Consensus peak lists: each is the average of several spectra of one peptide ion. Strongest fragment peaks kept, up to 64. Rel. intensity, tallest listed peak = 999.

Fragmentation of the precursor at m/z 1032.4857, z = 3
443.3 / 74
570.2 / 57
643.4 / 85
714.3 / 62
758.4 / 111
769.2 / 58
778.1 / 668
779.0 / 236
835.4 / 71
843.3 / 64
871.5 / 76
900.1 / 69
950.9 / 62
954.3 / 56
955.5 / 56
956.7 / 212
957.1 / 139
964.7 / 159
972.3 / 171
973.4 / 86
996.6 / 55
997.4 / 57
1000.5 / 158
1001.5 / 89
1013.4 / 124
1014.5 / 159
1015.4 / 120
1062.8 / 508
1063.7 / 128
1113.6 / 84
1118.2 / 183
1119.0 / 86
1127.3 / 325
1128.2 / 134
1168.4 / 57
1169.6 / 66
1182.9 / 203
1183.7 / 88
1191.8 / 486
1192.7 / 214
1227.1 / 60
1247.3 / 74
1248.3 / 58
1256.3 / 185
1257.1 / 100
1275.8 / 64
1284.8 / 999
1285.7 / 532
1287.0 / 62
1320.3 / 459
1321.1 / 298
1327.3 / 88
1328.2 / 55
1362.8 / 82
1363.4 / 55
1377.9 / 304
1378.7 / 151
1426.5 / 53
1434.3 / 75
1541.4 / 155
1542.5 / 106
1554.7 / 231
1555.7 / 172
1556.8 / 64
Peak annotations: 443.3 (y4) | 643.4 (y6 or y17+++) | 714.3 (b7) | 758.4 (y7) | 778.1 (y14++) | 835.4 (y15++) | 843.3 (b8) | 871.5 (y8) | 900.1 (y16++) | 954.3 (b9-H2O) | 956.7 (y26+++) | 964.7 (y17++) | 972.3 (b9) | 973.4 (b9 isotope) | 1000.5 (y9) | 1001.5 (y9 isotope) | 1062.8 (y19++) | 1113.6 (y10) | 1118.2 (y20-H2O++) | 1127.3 (y20++) | 1168.4 (b11) | 1169.6 (b21++) | 1191.8 (y21++) | 1227.1 (b22++) | 1256.3 (y22++) | 1284.8 (y23++) | 1320.3 (y24++) | 1327.3 (b24++) | 1362.8 (b25++) | 1377.9 (y25++) | 1426.5 (b13) | 1434.3 (y26++) | 1541.4 (b14) | 1542.5 (b14 isotope) | 1554.7 (y14) | 1555.7 (y14 isotope)
Interpretation: IDLDAGEEEPVEEDPKDTIEIDAEAPQK, probability 0.99
Modified residues: none; Molecular formula: C131H207N31O55; Calculated mass: 3094.4354 Da; Intensity explained: 66%; Cleavages seen: 19 of 27; Species: Rattus norvegicus; Order not fixed by the main ion series: I1-D2, P10-V11, P15-T18, A23-E24, P26-K28

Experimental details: Sample from Rattus norvegicus. Fragmentation type: CID. The fragment scans are low resolution (about ±0.5 m/z).